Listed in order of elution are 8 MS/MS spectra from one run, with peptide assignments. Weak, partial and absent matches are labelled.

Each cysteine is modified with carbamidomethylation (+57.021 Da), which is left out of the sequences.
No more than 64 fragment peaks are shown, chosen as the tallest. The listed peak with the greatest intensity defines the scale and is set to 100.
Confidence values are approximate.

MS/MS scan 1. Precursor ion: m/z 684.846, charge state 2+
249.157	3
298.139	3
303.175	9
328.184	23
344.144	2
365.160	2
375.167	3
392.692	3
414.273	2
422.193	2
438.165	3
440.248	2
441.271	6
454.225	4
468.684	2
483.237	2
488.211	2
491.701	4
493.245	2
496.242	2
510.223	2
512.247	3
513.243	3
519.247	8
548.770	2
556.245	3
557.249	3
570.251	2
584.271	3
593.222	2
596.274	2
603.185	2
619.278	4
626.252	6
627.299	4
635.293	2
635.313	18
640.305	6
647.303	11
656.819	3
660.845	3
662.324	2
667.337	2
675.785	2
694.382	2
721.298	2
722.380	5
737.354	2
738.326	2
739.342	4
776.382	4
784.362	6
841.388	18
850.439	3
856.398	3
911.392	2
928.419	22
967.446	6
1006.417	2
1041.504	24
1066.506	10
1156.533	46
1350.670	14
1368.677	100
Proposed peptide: VIDLSGHQTDQR
Probability: 0.99
Observed mass: 1367.677 Da
Fragment ions:
y2 303.175
b3 328.184
y6(2+) 392.692
b4 441.271
y9-H2O(2+) 512.247
y4 519.247
y10-NH3(2+) 570.251
y11(2+) 635.313
y5 647.303
a7 694.382
b7 722.380
y6 784.362
y7 841.388
b8 850.439
y8-NH3 911.392
y8 928.419
y9 1041.504
b10 1066.506
y10 1156.533
prec 1368.677

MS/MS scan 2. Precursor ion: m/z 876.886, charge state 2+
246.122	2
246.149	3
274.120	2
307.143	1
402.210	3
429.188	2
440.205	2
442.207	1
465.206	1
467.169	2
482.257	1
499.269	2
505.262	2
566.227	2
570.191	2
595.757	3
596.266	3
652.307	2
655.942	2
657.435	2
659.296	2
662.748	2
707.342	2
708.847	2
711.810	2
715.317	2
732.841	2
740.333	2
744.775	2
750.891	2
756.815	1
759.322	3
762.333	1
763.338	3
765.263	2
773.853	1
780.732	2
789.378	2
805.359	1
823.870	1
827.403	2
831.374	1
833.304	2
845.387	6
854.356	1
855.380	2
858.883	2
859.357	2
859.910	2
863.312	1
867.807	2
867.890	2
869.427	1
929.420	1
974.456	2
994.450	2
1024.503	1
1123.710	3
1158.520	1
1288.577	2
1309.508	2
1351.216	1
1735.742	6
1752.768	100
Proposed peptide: CLGHQYTLAEDSACK
Probability: 0.90
Observed mass: 1751.757 Da
Fragment ions:
a2 246.122
b2 274.120
y2 307.143
y4 465.206
b5 596.266
y12(2+) 711.810
b13-NH3(2+) 715.317
y13(2+) 740.333
b6 759.322
prec-H2O(2+) 867.890
y9 994.450
b11 1288.577
prec 1752.768

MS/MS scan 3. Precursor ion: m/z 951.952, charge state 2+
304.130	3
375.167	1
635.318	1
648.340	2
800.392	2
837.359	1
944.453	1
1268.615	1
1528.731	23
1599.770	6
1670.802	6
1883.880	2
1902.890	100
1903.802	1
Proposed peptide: TMAAPYAEEYKEQLMK
Probability: 0.90
Observed mass: 1901.889 Da
Fragment ions:
b3 304.130
b4 375.167
y5 648.340
y13(2+) 800.392
y10 1268.615
y12 1528.731
y13 1599.770
y14 1670.802
prec 1902.890

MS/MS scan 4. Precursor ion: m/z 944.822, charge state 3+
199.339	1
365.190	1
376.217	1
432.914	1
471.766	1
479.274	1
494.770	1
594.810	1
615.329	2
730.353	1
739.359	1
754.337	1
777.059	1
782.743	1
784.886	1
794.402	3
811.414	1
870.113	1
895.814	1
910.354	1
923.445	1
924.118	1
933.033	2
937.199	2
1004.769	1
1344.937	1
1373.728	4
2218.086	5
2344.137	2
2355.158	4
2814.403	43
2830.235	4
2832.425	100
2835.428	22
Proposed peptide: QVHIHPLYAEGKPDNDMAVVELTQK
Probability: 0.90
Observed mass: 2831.444 Da
Fragment ions:
b3 365.190
y3 376.217
b8(2+) 494.770
b10(2+) 594.810
b5 615.329
y13(2+) 730.353
b14-NH3(2+) 784.886
y14(2+) 794.402
b12 1373.728
y20 2218.086
b21 2344.137
y21 2355.158
prec 2832.425

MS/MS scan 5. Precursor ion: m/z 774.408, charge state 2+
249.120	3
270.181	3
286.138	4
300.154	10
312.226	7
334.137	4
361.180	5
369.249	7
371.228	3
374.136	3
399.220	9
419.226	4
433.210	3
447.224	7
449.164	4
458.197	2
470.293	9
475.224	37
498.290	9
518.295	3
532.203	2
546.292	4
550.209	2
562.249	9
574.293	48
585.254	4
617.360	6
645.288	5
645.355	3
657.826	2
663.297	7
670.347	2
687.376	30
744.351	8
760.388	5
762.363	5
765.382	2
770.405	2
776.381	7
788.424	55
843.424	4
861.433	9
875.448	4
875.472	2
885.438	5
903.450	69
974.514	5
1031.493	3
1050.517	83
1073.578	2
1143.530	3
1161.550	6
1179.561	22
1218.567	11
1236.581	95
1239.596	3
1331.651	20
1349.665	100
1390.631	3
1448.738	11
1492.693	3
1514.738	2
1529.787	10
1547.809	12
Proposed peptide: VVLGEFDTLVNEGR
Probability: 0.99
Observed mass: 1546.801 Da
Fragment ions:
VLG internal 270.181
LGE internal 300.154
b3 312.226
GEF internal 334.137
y3 361.180
b4 369.249
VLGE internal 399.220
LGEF internal 447.224
GEFD internal 449.164
y4-NH3 458.197
a5 470.293
y4 475.224
b5 498.290
y5 574.293
a6 617.360
b6 645.355
y6-NH3 670.347
y6 687.376
b7 760.388
y7 788.424
b8-H2O 843.424
b8 861.433
y8-H2O 885.438
y8 903.450
b9 974.514
y9 1050.517
b10 1073.578
y10-H2O 1161.550
y10 1179.561
y11-H2O 1218.567
y11 1236.581
y12-H2O 1331.651
y12 1349.665
y13 1448.738
prec 1547.809

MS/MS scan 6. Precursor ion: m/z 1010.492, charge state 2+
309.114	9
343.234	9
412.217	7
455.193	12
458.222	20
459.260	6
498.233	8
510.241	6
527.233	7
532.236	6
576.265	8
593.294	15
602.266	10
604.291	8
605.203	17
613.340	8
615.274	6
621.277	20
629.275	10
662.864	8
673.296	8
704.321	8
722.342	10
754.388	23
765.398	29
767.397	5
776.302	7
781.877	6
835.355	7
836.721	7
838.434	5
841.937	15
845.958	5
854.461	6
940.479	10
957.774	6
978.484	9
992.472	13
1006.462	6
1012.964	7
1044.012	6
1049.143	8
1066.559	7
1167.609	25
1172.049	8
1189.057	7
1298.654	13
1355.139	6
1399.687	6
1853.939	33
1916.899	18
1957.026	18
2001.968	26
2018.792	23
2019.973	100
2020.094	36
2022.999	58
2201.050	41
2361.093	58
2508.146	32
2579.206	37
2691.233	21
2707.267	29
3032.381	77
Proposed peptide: EASGLYTMTSTLFM(+15.99)QPVK
Probability: 0.90
Observed mass: 2018.969 Da
Fragment ions:
y3 343.234
b5 458.222
a6 593.294
b6 621.277
b7-H2O 704.321
b7 722.342
y6 765.398
y13(2+) 781.877
b8-H2O 835.355
y14(2+) 838.434
y9 1066.559
y10 1167.609
y11 1298.654
y12 1399.687
prec 2019.973

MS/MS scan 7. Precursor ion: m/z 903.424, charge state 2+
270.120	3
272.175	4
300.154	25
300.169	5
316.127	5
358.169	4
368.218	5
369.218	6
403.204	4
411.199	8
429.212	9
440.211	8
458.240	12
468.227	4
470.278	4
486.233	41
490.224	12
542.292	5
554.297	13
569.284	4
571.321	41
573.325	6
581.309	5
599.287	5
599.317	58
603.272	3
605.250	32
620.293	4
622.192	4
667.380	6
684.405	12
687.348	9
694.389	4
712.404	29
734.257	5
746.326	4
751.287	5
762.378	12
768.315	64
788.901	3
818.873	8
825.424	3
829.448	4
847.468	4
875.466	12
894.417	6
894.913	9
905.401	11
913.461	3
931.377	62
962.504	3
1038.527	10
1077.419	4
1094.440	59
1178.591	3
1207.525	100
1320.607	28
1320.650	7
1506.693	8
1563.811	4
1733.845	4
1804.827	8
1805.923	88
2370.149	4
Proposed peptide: GLEWIIYYYDDNNK
Probability: 0.99
Observed mass: 1804.833 Da
Fragment ions:
WI-CO internal 272.175
b3 300.154
WI internal 300.169
EW internal 316.127
y3-NH3 358.169
LEW-H2O internal 411.199
LEW internal 429.212
a4 458.240
b4-H2O 468.227
b4 486.233
y4 490.224
a5 571.321
b5-H2O 581.309
b5 599.317
y5 605.250
a6 684.405
b6-H2O 694.389
b6 712.404
y6-NH3 751.287
y6 768.315
a7 847.468
b7 875.466
prec-H2O(2+) 894.417
prec-NH3(2+) 894.913
y7 931.377
b8 1038.527
y8-NH3 1077.419
y8 1094.440
y9 1207.525
y10 1320.607
y11 1506.693

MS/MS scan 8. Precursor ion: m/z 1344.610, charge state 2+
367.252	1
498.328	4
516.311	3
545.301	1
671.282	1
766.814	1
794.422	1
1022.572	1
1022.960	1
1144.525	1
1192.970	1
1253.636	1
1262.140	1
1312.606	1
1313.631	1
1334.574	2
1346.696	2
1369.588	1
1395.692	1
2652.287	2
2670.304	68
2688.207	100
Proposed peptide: TMEDSQNLMM(+15.99)VAAEQAQFMANLAK
Probability: 0.25
Competing matches: TMEDSQNLM(+15.99)MVAAEQAQFMANLAK (confidence 0.25); TM(+15.99)EDSQNLMMVAAEQAQFMANLAK (confidence 0.10)
Observed mass: 2687.205 Da
Fragment ions (best match):
y5 516.311
y7 794.422
prec-CH4SO(2+) 1312.606
prec 2688.207

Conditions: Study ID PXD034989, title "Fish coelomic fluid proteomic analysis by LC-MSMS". The protein sample was treated with trypsin for digestion. The peptides were measured on timsTOF Pro.